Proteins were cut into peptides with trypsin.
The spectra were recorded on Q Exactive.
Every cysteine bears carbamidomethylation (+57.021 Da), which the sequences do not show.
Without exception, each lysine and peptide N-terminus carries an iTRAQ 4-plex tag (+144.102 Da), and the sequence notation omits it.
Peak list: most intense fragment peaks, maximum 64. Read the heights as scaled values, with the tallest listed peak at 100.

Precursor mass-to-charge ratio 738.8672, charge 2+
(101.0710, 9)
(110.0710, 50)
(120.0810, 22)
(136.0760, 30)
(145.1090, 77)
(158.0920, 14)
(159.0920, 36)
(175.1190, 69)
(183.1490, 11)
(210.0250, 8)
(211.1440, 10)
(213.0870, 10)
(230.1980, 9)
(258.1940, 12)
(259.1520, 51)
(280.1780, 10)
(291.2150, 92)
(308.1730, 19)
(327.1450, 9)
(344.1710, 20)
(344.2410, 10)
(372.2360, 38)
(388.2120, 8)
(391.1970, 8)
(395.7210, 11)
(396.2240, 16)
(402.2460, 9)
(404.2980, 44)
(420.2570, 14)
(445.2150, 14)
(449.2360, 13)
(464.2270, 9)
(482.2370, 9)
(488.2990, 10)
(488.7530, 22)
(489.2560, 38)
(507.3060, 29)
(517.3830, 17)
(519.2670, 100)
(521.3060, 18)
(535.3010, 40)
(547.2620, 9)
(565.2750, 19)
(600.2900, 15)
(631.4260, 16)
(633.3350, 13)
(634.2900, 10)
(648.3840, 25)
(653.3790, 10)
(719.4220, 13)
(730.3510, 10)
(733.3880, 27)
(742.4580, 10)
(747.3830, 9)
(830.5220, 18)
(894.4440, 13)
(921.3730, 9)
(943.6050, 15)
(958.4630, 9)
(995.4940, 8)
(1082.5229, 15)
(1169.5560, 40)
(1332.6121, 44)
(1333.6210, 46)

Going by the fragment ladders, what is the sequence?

The neutral mass is 1475.720 Da for the 2+ precursor at m/z 738.8672.

The y series goes from the C-terminus, and its starting value is water plus a proton (19.018):
y1 175.1190: +156.1012 = R
y? 519.2670: +344.1480 = an open gap
y? 634.2900: +115.0230 = D
y? 747.3830: +113.0930 = L/I
y? 894.4440: +147.0610 = F
y? 995.4940: +101.0500 = T
y? 1082.5229: +87.0289 = S
y? 1169.5560: +87.0331 = S
Subtracting the last y ion from MH+: 307.17 = Y with the terminal +144.10

The b ions, taken from the N-terminus, build up from a proton (1.007):
b1 308.1730: +307.1657 = Y with the terminal +144.10
b3 482.2370: +174.0640 = a gap consistent with S + S
b5 730.3510: +248.1140 = tentatively F + T, order unknown
b7 958.4630: +228.1120 = tentatively D + L/I, or E + V, or M + P, order unknown

What the steps support is YSSTFLD{344.1480}R; they leave the rest open. Any L could be I.

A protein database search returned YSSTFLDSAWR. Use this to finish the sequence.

Gap 344.1480 -> SAW (344.148)
The peptide's calculated mass is 1475.717 Da.

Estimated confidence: very strong, 99%
Matched peaks:
- y1, 175.1190
- y4, 519.2670
- y5, 634.2900
- y6, 747.3830
- y7, 894.4440
- y8, 995.4940
- y9, 1082.5229
- y10, 1169.5560
- b1, 308.1730
- b3, 482.2370
- b5, 730.3510
- b7, 958.4630
- y1-17, 158.0920
- y2-17, 344.1710
- b3-18, 464.2270
- b4-18, 565.2750
- a1, 280.1780
- int. STFL, 449.2360
- immonium F, 120.0810
- immonium Y, 136.0760
- immonium W, 159.0920
- whole tag, 145.1090